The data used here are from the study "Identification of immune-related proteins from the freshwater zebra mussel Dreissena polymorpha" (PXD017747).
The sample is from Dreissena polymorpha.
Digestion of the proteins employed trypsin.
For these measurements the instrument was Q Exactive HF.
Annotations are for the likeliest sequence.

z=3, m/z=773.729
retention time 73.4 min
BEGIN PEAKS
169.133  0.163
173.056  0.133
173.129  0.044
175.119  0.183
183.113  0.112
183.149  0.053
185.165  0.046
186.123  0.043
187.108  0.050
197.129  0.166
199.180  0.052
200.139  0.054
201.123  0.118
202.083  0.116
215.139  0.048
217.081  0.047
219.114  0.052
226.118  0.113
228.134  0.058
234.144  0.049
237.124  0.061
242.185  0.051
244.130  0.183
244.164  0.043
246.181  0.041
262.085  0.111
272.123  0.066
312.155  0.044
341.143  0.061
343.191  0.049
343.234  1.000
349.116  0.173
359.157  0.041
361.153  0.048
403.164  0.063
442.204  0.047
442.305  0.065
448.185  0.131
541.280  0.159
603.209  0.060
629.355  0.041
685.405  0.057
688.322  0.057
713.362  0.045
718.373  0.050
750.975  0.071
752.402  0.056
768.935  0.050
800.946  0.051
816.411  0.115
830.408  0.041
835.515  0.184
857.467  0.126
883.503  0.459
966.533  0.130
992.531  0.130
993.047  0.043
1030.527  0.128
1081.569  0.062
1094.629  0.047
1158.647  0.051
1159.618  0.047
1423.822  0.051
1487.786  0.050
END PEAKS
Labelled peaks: y_2 at 246.18, y_3 at 343.23, y_4 at 442.31, y_6 at 685.41, y_8 at 883.50, y_9 at 1030.53, y_10 at 1158.65, y_13 at 1487.79, y_14++ at 800.95, b_2 at 173.06, b_3 at 272.12, b_4 at 359.16, y_10-CH4SO at 1094.63, b_4-H2O at 341.14, b_6-NH3 at 603.21, a_3 at 244.13, int(SNM(ox)) at 349.12, int(NM(ox)V) at 361.15, int(M(ox)PTG) at 403.16, int(VSNM(ox)) at 448.19, int(PTGWV) at 541.28
Assignment: DGVSNM(ox)VISEIKM(ox)PTGWVPVK (high)
Modified residues: oxidation on M6 and oxidation on M13
Theoretical neutral mass: 2318.1650 Da
Explained intensity: 48%
Cleavages seen: 12 of 20
Stretches of unproven order: D1-G2, N5-V7, S9-I11, P14-T15, G16-W17, V20-K21